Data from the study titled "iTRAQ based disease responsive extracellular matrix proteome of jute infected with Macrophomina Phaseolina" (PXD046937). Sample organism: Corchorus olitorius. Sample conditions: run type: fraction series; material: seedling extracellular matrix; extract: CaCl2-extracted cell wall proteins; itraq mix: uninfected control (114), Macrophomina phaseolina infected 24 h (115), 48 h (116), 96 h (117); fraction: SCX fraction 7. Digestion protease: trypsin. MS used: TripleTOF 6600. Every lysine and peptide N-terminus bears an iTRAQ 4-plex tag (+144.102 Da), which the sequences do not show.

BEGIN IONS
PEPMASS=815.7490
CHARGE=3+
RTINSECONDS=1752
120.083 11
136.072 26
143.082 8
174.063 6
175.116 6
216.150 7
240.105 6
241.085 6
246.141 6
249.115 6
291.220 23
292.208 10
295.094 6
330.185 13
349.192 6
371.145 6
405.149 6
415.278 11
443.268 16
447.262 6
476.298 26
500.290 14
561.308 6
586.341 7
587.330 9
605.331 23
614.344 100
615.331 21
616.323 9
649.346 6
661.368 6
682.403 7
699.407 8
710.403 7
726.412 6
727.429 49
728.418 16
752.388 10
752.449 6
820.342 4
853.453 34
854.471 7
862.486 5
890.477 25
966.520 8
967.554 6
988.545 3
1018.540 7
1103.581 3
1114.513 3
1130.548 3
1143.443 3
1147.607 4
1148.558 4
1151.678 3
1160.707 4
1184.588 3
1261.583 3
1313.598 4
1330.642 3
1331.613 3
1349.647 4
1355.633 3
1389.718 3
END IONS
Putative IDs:
1. ANLGNLYQENSMLTFEGQK | 0.99
Molecular formula: C101[13C]6H169N27[15N]2O34S | Calculated monoisotopic mass: 2444.2249 Da | Precursor error: +0.1 ppm | Explained intensity: 68% | Bond coverage: 16 of 18 | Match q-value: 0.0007 | Species: Corchorus olitorius | Residues whose order the peaks leave open: S11-M12, G17-Q18
Interpreted peaks: 614.344 [b5], 727.429 [b6], 853.453 [y6], 476.298 [y3], 136.072 [Y immonium], 890.477 [b7], 605.331 [y4], 291.220 [y1], 443.268 [b3], 500.290 [b4], 330.185 [b2], 120.083 [F immonium], 415.278 [a3], 752.388 [y5], 587.330 [y4-H2O], 966.520 [y7], 216.150 [b1], 586.341 [a5], 710.403 [b6-NH3], 854.471 [y6 isotope], 1018.540 [b8], 862.486 [a7], 1147.607 [b9], 1130.548 [b9-NH3], 1184.588 [y9], 1261.583 [b10], 1330.642 [b11-H2O], 1331.613 [b11-NH3]